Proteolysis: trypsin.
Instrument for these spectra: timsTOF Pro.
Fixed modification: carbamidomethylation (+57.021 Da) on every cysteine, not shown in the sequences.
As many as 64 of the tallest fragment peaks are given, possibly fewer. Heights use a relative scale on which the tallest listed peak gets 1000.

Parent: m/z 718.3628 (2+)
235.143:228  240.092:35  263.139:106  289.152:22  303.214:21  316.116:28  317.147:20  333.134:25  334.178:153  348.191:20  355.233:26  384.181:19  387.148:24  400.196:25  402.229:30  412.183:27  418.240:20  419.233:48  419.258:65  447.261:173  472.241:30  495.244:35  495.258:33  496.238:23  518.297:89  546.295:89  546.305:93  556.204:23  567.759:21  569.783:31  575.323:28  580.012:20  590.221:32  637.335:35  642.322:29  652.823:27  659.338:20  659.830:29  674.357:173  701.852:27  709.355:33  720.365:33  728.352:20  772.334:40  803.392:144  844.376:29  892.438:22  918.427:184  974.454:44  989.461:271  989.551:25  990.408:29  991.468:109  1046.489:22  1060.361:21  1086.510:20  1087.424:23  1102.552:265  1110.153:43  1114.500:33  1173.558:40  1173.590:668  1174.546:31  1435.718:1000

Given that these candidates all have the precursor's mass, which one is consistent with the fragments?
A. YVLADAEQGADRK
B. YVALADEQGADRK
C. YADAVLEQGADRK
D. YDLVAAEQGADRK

Option B. Number of matched b and y ions: 10 for A, 14 for B, 5 for C and 5 for D.

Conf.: firm, 99%
Matched peaks:
235.14	a2
263.14	b2
303.21	y2
316.12	internal ADE
334.18	b3
355.23	internal VALA
400.20	internal GADR
418.24	y3
447.26	b4
495.24	y9(2+)
518.30	b5
546.30	y5
674.36	y6
709.36	p-H2O(2+)
803.39	y7
918.43	y8
989.46	y9
1102.55	y10
1173.59	y11
1435.72	p